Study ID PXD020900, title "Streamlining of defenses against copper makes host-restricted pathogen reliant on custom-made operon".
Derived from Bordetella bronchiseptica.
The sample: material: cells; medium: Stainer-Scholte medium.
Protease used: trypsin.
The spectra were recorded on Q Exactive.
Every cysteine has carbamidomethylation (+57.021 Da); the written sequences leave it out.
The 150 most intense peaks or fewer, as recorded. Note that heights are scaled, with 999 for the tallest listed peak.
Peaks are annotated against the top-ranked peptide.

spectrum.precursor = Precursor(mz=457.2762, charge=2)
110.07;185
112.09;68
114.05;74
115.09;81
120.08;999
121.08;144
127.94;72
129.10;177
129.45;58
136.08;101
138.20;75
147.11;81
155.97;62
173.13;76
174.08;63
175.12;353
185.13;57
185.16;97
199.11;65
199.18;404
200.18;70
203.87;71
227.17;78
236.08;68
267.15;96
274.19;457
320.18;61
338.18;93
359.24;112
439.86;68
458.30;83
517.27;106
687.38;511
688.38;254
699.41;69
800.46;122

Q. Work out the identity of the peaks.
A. [(175.12, "y1"), (274.19, "y2"), (517.27, "y4"), (687.38, "y6"), (800.46, "y7"), (227.17, "b2"), (199.18, "a2"), (112.09, "immonium R-NH3"), (200.18, "a2 M+1"), (688.38, "y6 M+1")]

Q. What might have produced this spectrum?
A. LLGLQDVR - firm

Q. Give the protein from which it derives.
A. Histidine--tRNA ligase (hisS, Q7WHN1), residues 158 to 165.

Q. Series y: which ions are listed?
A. y1, y2, y4, y6 and y7.